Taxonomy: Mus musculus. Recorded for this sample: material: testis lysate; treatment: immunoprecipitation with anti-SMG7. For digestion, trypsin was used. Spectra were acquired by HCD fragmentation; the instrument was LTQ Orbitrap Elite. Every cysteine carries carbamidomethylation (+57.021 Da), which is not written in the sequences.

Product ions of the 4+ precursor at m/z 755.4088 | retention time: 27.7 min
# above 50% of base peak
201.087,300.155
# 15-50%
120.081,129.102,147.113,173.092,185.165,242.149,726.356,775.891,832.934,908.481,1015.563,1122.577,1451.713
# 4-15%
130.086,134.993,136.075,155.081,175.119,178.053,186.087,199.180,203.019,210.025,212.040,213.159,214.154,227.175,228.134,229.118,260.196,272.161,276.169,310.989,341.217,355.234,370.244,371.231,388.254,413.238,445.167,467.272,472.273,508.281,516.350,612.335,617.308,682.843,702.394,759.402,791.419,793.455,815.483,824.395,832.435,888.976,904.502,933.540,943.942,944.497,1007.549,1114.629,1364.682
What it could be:
  AEVLQAFKQVQLLVSNQDVDNYKQIK: 0.99
Elemental formula: C135H220N36O42; Theoretical neutral mass: 3017.6186 Da; Precursor mass error: -4.1 ppm; Intensity explained: 83%; Cleavages seen: 20 of 25; Protein match: Inositol 1,4,5-trisphosphate-gated calcium channel ITPR2 (Itpr2, Q9Z329); Residues: 1088-1113; Precursor neutral mass: 3017.606 Da; Order not fixed by the main ion series: A1-E2, Q5-A6, K8-Q9, N16-Q17, N21-Y22
Fragment ions:
120.081	imm F
129.102	y1-H2O
130.086	y1-NH3
136.075	imm Y
147.113	y1
173.092	a2
185.165	internal VL-CO
199.180	internal LL-CO
201.087	b2
213.159	internal VL
214.154	internal LQ-CO
227.175	internal LL
228.134	internal QV
229.118	internal EV
242.149	internal LQ
260.196	y2
272.161	a3
276.169	internal FK
300.155	b3
341.217	internal VLQ
355.234	internal QLL
370.244	y3-H2O
371.231	y3-NH3
388.254	y3
413.238	b4
445.167	internal SNQD
508.281	b9^2
516.350	y4
612.335	b6
617.308	y10-NH3^2
682.843	y11^2
726.356	y12^2
759.402	b7
775.891	y13^2
793.455	y6
832.435	y14^2
832.934	y14^2 isotope
888.976	y15^2
908.481	y7
944.497	y16-NH3^2
1007.549	y8
1015.563	b9
1114.629	b10
1122.577	y9
1364.682	y11
1451.713	y12